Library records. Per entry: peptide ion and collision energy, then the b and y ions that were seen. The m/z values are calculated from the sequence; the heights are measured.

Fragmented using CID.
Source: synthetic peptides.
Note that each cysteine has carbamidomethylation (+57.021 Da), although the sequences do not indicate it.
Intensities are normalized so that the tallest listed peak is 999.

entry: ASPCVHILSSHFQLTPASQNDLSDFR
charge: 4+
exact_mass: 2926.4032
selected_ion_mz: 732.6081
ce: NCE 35
mz: [256.129, 319.169, 322.187, 376.682, 383.189, 397.198, 416.160, 433.704, 437.214, 446.220, 483.247, 497.733, 515.228, 524.246, 526.601, 541.249, 560.284, 576.768, 592.635, 595.293, 616.314, 625.294, 637.330, 645.324, 652.287, 654.982, 675.818, 688.011, 721.687, 726.025, 732.360, 752.357, 759.382, 764.367, 789.398, 796.389, 831.073, 838.091, 839.922, 866.400, 869.923, 878.455, 888.448, 891.434, 918.438, 923.967, 952.796, 965.487, 967.483, 981.969, 994.459, 1025.485, 1052.519, 1081.491, 1088.534, 1138.569, 1152.528, 1189.578, 1202.589, 1249.581, 1256.633, 1336.647, 1336.648, 1377.153, 1678.837]
height: [8, 5, 192, 7, 7, 4, 14, 60, 125, 8, 9, 95, 31, 484, 35, 121, 46, 6, 97, 69, 163, 183, 328, 207, 43, 55, 116, 264, 412, 78, 3, 255, 27, 547, 236, 177, 346, 29, 999, 339, 124, 30, 28, 2, 149, 672, 38, 21, 234, 17, 48, 29, 20, 75, 25, 8, 3, 9, 15, 13, 3, 5, 5, 6, 2]
assignment: ["b_3", "y_5²⁺", "y_2", "y_6²⁺", "b_7²⁺", "b_11³⁺", "b_4", "y_7²⁺", "y_3", "b_12³⁺", "b_9²⁺", "y_8²⁺", "b_5", "y_4", "b_14³⁺", "y_9²⁺", "b_15³⁺", "y_10²⁺", "b_16³⁺", "b_11²⁺", "b_17³⁺", "y_11²⁺", "y_5", "b_18³⁺", "b_6", "y_17³⁺", "y_12²⁺", "b_19³⁺", "y_19³⁺", "b_20³⁺", "y_13²⁺", "y_6", "y_20³⁺", "b_21³⁺", "b_14²⁺", "y_14²⁺", "b_23³⁺", "y_22³⁺", "b_15²⁺", "y_7", "y_15²⁺", "b_8", "b_16²⁺", "y_23³⁺", "b_25³⁺", "b_17²⁺", "y_25³⁺", "b_9", "b_18²⁺", "y_17²⁺", "y_8", "y_18²⁺", "b_10", "y_9", "b_20²⁺", "y_20²⁺", "y_10", "b_11", "b_22²⁺", "y_11", "y_22²⁺", "b_12", "y_23²⁺", "b_25²⁺", "b_15"]

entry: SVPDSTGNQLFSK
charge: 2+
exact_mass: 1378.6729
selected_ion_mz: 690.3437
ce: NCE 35
mz: [234.145, 284.160, 368.703, 381.213, 397.214, 399.187, 447.738, 486.219, 494.297, 548.767, 587.267, 597.293, 622.356, 644.289, 646.828, 736.399, 758.332, 793.420, 886.390, 894.468, 981.500, 999.474, 1096.527, 1146.543, 1193.580, 1233.575, 1292.648]
height: [4, 1, 1, 10, 1, 1, 1, 2, 6, 1, 6, 999, 3, 3, 4, 4, 1, 17, 3, 8, 12, 7, 4, 9, 40, 4, 1]
assignment: ["y_2", "b_3", "y_6²⁺", "y_3", "y_7²⁺", "b_4", "y_8²⁺", "b_5", "y_4", "y_10²⁺", "b_6", "y_11²⁺", "y_5", "b_7", "y_12²⁺", "y_6", "b_8", "y_7", "b_9", "y_8", "y_9", "b_10", "y_10", "b_11", "y_11", "b_12", "y_12"]

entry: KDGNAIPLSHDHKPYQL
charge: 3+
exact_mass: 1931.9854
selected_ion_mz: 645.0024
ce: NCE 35
mz: [208.100, 244.129, 260.160, 300.161, 301.151, 393.219, 405.229, 415.194, 423.224, 448.745, 450.732, 486.231, 517.275, 519.262, 520.277, 562.778, 574.788, 599.315, 648.372, 667.846, 696.367, 707.365, 755.892, 759.907, 785.430, 809.452, 816.928, 837.423, 845.439, 896.484, 900.457, 901.453, 902.952, 1033.542, 1037.516, 1124.548, 1148.569, 1237.632, 1285.628, 1334.685]
height: [9, 61, 26, 11, 39, 37, 20, 54, 2, 15, 61, 107, 109, 155, 320, 196, 484, 315, 32, 241, 30, 268, 31, 108, 442, 122, 105, 385, 456, 116, 227, 142, 999, 28, 78, 28, 33, 8, 51, 62]
assignment: ["b_4²⁺", "b_2", "y_2", "b_6²⁺", "b_3", "y_6²⁺", "b_8²⁺", "b_4", "y_3", "b_9²⁺", "y_7²⁺", "b_5", "b_10²⁺", "y_8²⁺", "y_4", "y_9²⁺", "b_11²⁺", "b_6", "y_5", "y_11²⁺", "b_7", "b_13²⁺", "b_14²⁺", "y_13²⁺", "y_6", "b_8", "y_14²⁺", "b_15²⁺", "y_15²⁺", "b_9", "y_7", "b_16²⁺", "y_16²⁺", "b_10", "y_8", "y_9", "b_11", "y_10", "b_12", "y_11"]

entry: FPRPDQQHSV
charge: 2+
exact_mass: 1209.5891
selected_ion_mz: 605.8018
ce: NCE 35
mz: [205.118, 245.128, 342.177, 357.164, 371.188, 401.230, 435.217, 470.236, 483.741, 498.282, 503.746, 532.268, 547.262, 598.294, 613.309, 741.368, 810.374, 869.426, 966.475, 1006.485, 1093.517]
height: [30, 2, 52, 10, 2, 68, 33, 30, 50, 5, 746, 97, 999, 104, 267, 50, 69, 269, 11, 53, 10]
assignment: ["y_2", "b_2", "y_3", "y_6²⁺", "b_6²⁺", "b_3", "b_7²⁺", "y_4", "y_8²⁺", "b_4", "b_8²⁺", "y_9²⁺", "b_9²⁺", "y_5", "b_5", "b_6", "y_7", "b_7", "y_8", "b_8", "b_9"]

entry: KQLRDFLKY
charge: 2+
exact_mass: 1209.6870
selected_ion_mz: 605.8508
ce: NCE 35
mz: [182.081, 257.161, 310.176, 321.190, 343.181, 370.245, 394.724, 421.232, 423.260, 451.266, 515.314, 526.346, 541.803, 570.329, 641.373, 685.356, 788.441, 841.457, 901.525, 954.541, 1029.620, 1082.599]
height: [8, 7, 74, 4, 1, 4, 7, 2, 10, 116, 999, 27, 105, 82, 151, 11, 54, 16, 538, 46, 21, 45]
assignment: ["y_1", "b_2", "y_2", "b_5²⁺", "y_5²⁺", "b_3", "b_6²⁺", "y_6²⁺", "y_3", "b_7²⁺", "b_8²⁺", "b_4", "y_8²⁺", "y_4", "b_5", "y_5", "b_6", "y_6", "b_7", "y_7", "b_8", "y_8"]

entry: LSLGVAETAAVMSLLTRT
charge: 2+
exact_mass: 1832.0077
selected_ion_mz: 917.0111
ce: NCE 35
mz: [276.167, 314.207, 371.229, 377.214, 470.297, 490.298, 496.284, 531.802, 541.334, 582.326, 603.382, 646.848, 670.377, 682.366, 690.414, 760.411, 771.425, 816.953, 821.455, 842.462, 857.482, 860.469, 920.523, 991.560, 1012.567, 1062.598, 1143.608, 1163.645, 1230.640, 1292.688, 1343.724, 1363.725, 1456.808, 1462.793, 1519.815, 1557.856, 1632.899]
height: [45, 28, 44, 152, 201, 459, 35, 18, 80, 54, 509, 32, 92, 55, 604, 49, 130, 146, 999, 319, 694, 229, 19, 643, 338, 406, 233, 363, 220, 273, 186, 472, 141, 47, 47, 53, 9]
assignment: ["y_2", "b_3", "b_4", "y_3", "b_5", "y_4", "y_9²⁺", "y_10²⁺", "b_6", "y_11²⁺", "y_5", "y_12²⁺", "b_7", "y_13²⁺", "y_6", "y_15²⁺", "b_8", "y_16²⁺", "y_7", "b_9", "b_17²⁺", "y_17²⁺", "y_8", "y_9", "b_11", "y_10", "b_12", "y_11", "b_13", "y_12", "b_14", "y_13", "b_15", "y_14", "y_15", "b_16", "y_16"]

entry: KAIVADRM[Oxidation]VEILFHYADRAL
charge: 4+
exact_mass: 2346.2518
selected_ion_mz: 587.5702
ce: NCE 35
mz: [180.124, 200.139, 203.139, 242.168, 252.157, 273.156, 282.480, 301.169, 313.223, 331.503, 334.192, 354.687, 359.240, 369.198, 377.206, 412.292, 423.217, 449.907, 451.250, 474.267, 483.329, 496.751, 501.618, 545.304, 547.304, 553.293, 565.305, 598.356, 601.659, 609.835, 621.847, 622.317, 645.996, 663.680, 674.356, 679.019, 708.367, 715.714, 723.891, 739.393, 751.924, 754.457, 797.408, 820.453, 845.426, 875.459, 901.492, 937.503, 968.491, 992.495, 995.017, 1000.561, 1018.025, 1074.567, 1105.579, 1108.586, 1110.086, 1129.603, 1218.663, 1242.688, 1347.706, 1355.771, 1446.774, 1502.840]
height: [2, 32, 16, 20, 12, 26, 8, 31, 35, 12, 9, 37, 135, 31, 36, 58, 325, 12, 28, 305, 44, 169, 58, 674, 210, 115, 197, 81, 167, 164, 205, 205, 518, 56, 101, 625, 999, 66, 67, 146, 557, 43, 54, 143, 252, 29, 6, 33, 36, 98, 9, 15, 30, 9, 18, 1, 1, 5, 5, 2, 2, 3, 1, 5]
assignment: ["y_3²⁺", "b_2", "y_2", "b_5²⁺", "b_7³⁺", "y_5²⁺", "y_7³⁺", "b_8³⁺", "b_3", "y_8³⁺", "b_9³⁺", "y_6²⁺", "y_3", "y_9³⁺", "b_10³⁺", "b_4", "y_7²⁺", "y_11³⁺", "b_8²⁺", "y_4", "b_5", "y_8²⁺", "b_13³⁺", "y_5", "b_14³⁺", "y_9²⁺", "b_10²⁺", "b_6", "b_15³⁺", "y_10²⁺", "b_11²⁺", "y_15³⁺", "y_16³⁺", "b_17³⁺", "y_11²⁺", "y_17³⁺", "y_6", "b_18³⁺", "y_12²⁺", "b_19³⁺", "b_13²⁺", "b_7", "y_13²⁺", "b_14²⁺", "y_7", "y_14²⁺", "b_8", "b_16²⁺", "y_16²⁺", "y_8", "b_17²⁺", "b_9", "y_17²⁺", "y_18²⁺", "y_9", "b_19²⁺", "y_19²⁺", "b_10", "y_10", "b_11", "y_11", "b_12", "y_12", "b_13"]

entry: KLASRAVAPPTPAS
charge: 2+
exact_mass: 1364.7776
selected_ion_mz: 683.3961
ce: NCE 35
mz: [242.186, 274.140, 313.223, 375.187, 399.253, 400.255, 447.780, 472.240, 496.306, 527.288, 546.830, 556.357, 562.807, 569.293, 595.356, 619.349, 627.394, 630.875, 640.330, 726.462, 739.398, 797.499, 810.436, 894.552, 966.537, 991.605, 1053.569, 1092.652, 1124.606, 1189.705, 1237.690]
height: [4, 108, 4, 11, 4, 2, 9, 24, 20, 4, 158, 21, 6, 919, 44, 22, 25, 433, 161, 165, 6, 999, 12, 52, 14, 7, 16, 242, 67, 1, 73]
assignment: ["b_2", "y_3", "b_3", "y_4", "b_8²⁺", "b_4", "b_9²⁺", "y_5", "b_10²⁺", "y_11²⁺", "b_11²⁺", "b_5", "y_12²⁺", "y_6", "b_12²⁺", "y_13²⁺", "b_6", "b_13²⁺", "y_7", "b_7", "y_8", "b_8", "y_9", "b_9", "y_10", "b_10", "y_11", "b_11", "y_12", "b_12", "y_13"]

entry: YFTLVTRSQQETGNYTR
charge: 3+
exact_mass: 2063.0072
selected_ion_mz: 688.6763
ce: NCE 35
mz: [276.167, 277.140, 311.139, 356.175, 412.187, 420.696, 439.230, 484.725, 484.764, 525.271, 548.755, 548.793, 553.273, 592.271, 610.294, 612.822, 624.339, 670.321, 677.344, 711.342, 720.845, 725.387, 727.867, 756.378, 770.379, 813.400, 826.921, 840.385, 877.445, 881.488, 894.931, 950.979, 968.443, 968.520, 1096.502, 1096.579, 1183.534, 1224.637, 1339.635, 1353.680]
height: [15, 4, 106, 9, 60, 5, 27, 35, 35, 28, 68, 68, 45, 67, 150, 107, 84, 247, 213, 142, 527, 34, 116, 22, 621, 33, 307, 76, 999, 46, 48, 26, 81, 81, 28, 28, 9, 6, 1, 1]
assignment: ["y_2", "y_4²⁺", "b_2", "y_6²⁺", "b_3", "y_7²⁺", "y_3", "y_8²⁺", "b_8²⁺", "b_4", "y_9²⁺", "b_9²⁺", "y_4", "y_10²⁺", "y_5", "b_10²⁺", "b_5", "y_11²⁺", "b_11²⁺", "y_6", "y_12²⁺", "b_6", "b_12²⁺", "b_13²⁺", "y_13²⁺", "b_14²⁺", "y_14²⁺", "y_7", "y_15²⁺", "b_7", "b_15²⁺", "y_16²⁺", "y_8", "b_8", "y_9", "b_9", "y_10", "b_10", "y_11", "b_11"]

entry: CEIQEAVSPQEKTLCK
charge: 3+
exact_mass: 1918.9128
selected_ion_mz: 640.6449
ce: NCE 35
mz: [290.081, 307.143, 325.189, 389.710, 403.165, 420.228, 453.739, 502.266, 521.275, 531.223, 545.782, 595.316, 630.834, 649.370, 660.266, 695.356, 700.330, 731.303, 750.854, 759.385, 778.413, 807.396, 815.927, 830.371, 880.448, 906.471, 917.403, 1003.524, 1014.456, 1090.556, 1142.515, 1189.625, 1260.662, 1271.557, 1389.704, 1399.652, 1613.784]
height: [156, 16, 9, 4, 138, 16, 8, 129, 23, 32, 343, 138, 321, 15, 28, 369, 5, 39, 194, 557, 20, 35, 999, 42, 61, 6, 25, 49, 5, 32, 1, 7, 4, 4, 1, 1, 1]
assignment: ["b_2", "y_2", "y_5²⁺", "y_6²⁺", "b_3", "y_3", "y_7²⁺", "y_8²⁺", "y_4", "b_4", "y_9²⁺", "y_10²⁺", "y_11²⁺", "y_5", "b_5", "y_12²⁺", "b_12²⁺", "b_6", "b_13²⁺", "y_13²⁺", "y_6", "b_14²⁺", "y_14²⁺", "b_7", "y_15²⁺", "y_7", "b_8", "y_8", "b_9", "y_9", "b_10", "y_10", "y_11", "b_11", "y_12", "b_12", "b_14"]